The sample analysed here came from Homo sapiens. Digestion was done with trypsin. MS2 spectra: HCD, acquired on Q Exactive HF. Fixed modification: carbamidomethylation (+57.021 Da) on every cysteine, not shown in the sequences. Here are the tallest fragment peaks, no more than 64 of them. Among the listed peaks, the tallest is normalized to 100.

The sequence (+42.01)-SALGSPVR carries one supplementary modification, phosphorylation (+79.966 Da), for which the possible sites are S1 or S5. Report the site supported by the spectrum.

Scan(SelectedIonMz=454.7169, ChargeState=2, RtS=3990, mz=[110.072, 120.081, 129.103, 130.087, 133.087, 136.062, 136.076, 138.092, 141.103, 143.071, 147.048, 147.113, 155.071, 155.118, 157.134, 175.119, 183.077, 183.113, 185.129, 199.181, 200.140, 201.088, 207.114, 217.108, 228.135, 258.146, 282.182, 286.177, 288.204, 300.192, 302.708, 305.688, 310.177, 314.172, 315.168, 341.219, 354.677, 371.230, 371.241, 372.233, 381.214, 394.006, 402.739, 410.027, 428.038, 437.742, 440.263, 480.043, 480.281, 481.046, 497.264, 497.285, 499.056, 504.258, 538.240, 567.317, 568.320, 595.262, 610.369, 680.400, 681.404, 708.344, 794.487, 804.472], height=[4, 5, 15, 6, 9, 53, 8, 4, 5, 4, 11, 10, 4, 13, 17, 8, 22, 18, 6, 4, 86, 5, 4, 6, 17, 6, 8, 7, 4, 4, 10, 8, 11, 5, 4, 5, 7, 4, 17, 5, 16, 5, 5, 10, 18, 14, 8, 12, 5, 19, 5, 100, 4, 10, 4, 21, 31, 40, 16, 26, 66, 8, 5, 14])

(+42.01)-SALGS(+79.97)PVR, with S5 as the site. Placement on S5 fits y6 2+ at 354.677, y5 at 595.262 and y6 at 708.344; placement on S1 does not.

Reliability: 0.99
Ion assignments:
m/z 175.119: y1
m/z 371.241: y3
m/z 538.240: y4
m/z 595.262: y5
m/z 708.344: y6
m/z 354.677: y6 2+
m/z 201.088: b2
m/z 314.172: b3
m/z 440.263: y4-H3PO4
m/z 497.285: y5-H3PO4
m/z 610.369: y6-H3PO4
m/z 305.688: y6-H3PO4 2+
m/z 681.404: y7-H3PO4
m/z 183.077: b2-H2O
m/z 286.177: a3